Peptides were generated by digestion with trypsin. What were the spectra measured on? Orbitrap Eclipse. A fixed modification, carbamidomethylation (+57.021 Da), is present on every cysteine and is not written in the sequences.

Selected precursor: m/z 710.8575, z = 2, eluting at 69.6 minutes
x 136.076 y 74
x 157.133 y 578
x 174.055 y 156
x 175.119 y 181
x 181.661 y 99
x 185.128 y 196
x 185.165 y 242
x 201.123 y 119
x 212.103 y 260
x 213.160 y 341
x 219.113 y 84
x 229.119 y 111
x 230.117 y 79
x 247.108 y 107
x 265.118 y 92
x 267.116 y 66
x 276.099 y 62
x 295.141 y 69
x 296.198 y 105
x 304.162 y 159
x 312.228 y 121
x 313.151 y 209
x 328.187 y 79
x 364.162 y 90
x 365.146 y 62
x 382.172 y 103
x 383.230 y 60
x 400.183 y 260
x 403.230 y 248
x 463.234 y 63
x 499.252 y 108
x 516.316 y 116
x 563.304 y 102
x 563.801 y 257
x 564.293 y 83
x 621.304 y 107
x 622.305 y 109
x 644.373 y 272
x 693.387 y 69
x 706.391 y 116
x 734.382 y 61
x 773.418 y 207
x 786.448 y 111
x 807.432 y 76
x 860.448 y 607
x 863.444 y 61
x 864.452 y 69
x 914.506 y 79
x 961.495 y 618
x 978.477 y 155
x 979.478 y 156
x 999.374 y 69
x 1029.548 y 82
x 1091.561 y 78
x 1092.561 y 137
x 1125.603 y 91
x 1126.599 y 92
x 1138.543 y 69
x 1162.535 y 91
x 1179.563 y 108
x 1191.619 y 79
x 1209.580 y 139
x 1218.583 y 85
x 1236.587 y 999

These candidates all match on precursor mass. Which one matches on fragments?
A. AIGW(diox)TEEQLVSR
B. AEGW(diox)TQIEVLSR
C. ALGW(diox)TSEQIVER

ALGW(diox)TSEQIVER, choice C. Matched b and y ions per candidate: 6 for A, 1 for B and 11 for C.

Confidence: strong
Annotated peaks: 175.119 (y1), 304.162 (y2), 403.230 (y3), 516.316 (y4), 644.373 (y5), 773.418 (y6), 860.448 (y7), 961.495 (y8), 1179.563 (y9), 1236.587 (y10), 185.128 (b2), 1162.535 (y9-NH3), 1218.583 (y10-H2O), 157.133 (a2), 185.165 (internal-IV-CO), 201.123 (internal-VE-CO), 213.160 (internal-IV), 229.119 (internal-VE), 276.099 (internal-GW(diox))